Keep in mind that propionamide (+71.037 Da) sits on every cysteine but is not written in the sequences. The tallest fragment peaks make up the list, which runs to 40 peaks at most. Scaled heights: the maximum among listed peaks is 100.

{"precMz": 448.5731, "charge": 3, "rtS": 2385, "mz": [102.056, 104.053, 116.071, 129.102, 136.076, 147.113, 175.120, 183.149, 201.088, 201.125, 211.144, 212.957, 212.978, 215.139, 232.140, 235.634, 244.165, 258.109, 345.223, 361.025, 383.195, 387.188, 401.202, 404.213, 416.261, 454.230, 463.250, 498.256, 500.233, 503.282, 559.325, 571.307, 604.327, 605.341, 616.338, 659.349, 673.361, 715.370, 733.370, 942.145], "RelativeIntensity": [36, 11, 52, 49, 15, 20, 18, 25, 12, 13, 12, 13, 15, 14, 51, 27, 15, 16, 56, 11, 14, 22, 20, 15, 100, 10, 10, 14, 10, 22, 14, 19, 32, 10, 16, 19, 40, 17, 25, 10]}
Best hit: IEGTPLETVQEK
Estimated probability: 99%
Chemical formula: C58H98N14O22
Theoretical neutral mass: 1342.6980 Da
Species: Bos taurus
Peak labels:
y1-H2O+ 129.10
imm E 102.06
y5+ 604.33
y6+ 733.37
y3-NH3+ 387.19
y4+ 503.28
b4+ 401.20
y1+ 147.11
y3+ 404.21
b4-H2O+ 383.20
b5+ 498.26
a2+ 215.14
y8-H2O++ 463.25

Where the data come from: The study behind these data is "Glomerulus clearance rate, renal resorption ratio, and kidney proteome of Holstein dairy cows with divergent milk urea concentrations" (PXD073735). Species sampled: Bos taurus. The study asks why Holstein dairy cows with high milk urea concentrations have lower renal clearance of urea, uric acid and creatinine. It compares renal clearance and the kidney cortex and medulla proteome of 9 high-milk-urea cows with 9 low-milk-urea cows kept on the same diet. The sample: strain: German Holstein; material: kidney cortex and medulla; medium: total mixed ration, 15% crude protein. Proteolytic enzyme: trypsin. The mass spectrometer was Q Exactive HF.